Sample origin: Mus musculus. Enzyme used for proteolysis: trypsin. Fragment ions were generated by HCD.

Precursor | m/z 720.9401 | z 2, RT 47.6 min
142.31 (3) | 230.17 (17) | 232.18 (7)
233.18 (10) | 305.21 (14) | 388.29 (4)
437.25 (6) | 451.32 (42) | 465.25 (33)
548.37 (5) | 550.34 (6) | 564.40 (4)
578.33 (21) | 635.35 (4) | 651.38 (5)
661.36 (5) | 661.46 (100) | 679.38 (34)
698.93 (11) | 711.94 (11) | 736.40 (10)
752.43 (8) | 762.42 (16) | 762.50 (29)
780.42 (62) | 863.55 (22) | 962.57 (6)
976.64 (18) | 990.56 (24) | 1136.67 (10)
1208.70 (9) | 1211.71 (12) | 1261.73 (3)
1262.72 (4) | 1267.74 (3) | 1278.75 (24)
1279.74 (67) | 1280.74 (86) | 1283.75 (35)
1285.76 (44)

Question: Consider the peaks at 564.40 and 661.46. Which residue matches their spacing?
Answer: For a gap of 97.06, the match is proline (P), with residue mass 97.05.

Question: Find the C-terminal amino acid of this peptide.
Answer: Residue: lysine (K).

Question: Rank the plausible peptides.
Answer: [TMTpro]-C[Carbamidomethyl]LTTPIK[TMTpro]
Posterior probability: 99%

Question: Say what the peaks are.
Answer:
* 451.32 = y1
* 564.40 = y2
* 661.46 = y3
* 762.50 = y4
* 863.55 = y5
* 976.64 = y6
* 465.25 = b1
* 578.33 = b2
* 679.38 = b3
* 780.42 = b4
* 990.56 = b6
* 661.36 = b3-H2O
* 762.42 = b4-H2O
* 437.25 = a1
* 550.34 = a2
* 651.38 = a3
* 752.43 = a4
* 962.57 = a6
* 711.94 = prec-H2O²⁺
* 305.21 = tag ion

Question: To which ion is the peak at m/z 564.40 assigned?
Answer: m/z 564.40 = y2; the last 2 residues (IK), charge 1+.

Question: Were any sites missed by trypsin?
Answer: Zero missed sites.

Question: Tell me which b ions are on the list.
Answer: b1, b2, b3, b4 and b6.

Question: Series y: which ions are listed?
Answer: y1, y2, y3, y4, y5 and y6.